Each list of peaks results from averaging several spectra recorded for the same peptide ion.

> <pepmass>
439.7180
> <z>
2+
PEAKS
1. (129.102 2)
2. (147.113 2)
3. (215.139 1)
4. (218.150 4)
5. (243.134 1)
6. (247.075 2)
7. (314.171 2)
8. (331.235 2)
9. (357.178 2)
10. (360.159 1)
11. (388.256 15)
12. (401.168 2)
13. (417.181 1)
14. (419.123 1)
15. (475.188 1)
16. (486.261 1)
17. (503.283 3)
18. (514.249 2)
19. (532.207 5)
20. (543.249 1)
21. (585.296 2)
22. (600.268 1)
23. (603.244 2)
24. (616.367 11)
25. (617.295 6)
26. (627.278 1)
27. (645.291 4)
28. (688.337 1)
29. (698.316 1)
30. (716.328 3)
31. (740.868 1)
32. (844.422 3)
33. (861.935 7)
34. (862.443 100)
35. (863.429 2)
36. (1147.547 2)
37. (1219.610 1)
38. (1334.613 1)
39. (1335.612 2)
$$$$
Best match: M(ox)DLDGLAK (confidence 99%)
Formula: C36H63N9O14S
Protein: Ribosomal RNA large subunit methyltransferase K/L (rlmL, P75864)
Residues: 663-670
Protein's organism: Escherichia coli
Assigned peaks:
y1-H2O 129.102
y1 147.113
y2 218.150
y3 331.235
y4 388.256
y5-NH3 486.261
y5 503.283
y6 616.367

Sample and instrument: Species sampled: Escherichia coli. The method of fragmentation was HCD.